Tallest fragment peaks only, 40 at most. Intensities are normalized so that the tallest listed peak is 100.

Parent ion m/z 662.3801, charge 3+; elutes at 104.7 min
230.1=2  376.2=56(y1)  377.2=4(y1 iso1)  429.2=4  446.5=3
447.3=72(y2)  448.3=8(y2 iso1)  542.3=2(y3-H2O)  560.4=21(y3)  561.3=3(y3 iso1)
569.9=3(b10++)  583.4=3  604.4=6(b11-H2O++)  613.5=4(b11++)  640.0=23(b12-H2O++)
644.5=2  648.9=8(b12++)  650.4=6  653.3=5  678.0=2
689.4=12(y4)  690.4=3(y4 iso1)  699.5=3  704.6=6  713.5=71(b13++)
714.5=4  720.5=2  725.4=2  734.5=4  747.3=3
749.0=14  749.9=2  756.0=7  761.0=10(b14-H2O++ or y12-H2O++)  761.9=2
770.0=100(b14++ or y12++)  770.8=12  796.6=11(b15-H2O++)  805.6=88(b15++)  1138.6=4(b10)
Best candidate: IAVYHLQELASAELAK[TMT6plex]
Confidence: near certain, 99%
PTMs: a TMT 6/10/11-plex tag on K16; Calculated mass: 1984.1196 Da; Error: -0.6 ppm; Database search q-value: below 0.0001; Protein: Zinc finger protein 512 (ZNF512, Q96ME7); Location: 345-360; Species: Homo sapiens; Observed mass: 1984.118 Da

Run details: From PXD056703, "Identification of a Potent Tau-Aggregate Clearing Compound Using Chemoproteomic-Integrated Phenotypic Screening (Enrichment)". organism=Homo sapiens. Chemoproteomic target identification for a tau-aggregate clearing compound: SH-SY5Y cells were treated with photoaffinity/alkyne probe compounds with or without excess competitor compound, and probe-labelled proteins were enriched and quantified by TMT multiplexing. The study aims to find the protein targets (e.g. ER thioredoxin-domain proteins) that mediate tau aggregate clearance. Sample details: strain: SH-SY5Y; material: cell lysate; extract: streptavidin enrichment of probe-labelled proteins. Protein cleavage by trypsin. The instrument was Orbitrap Fusion Lumos, and the fragmentation method was CID. MS2 resolution: low (0.5 m/z tolerance).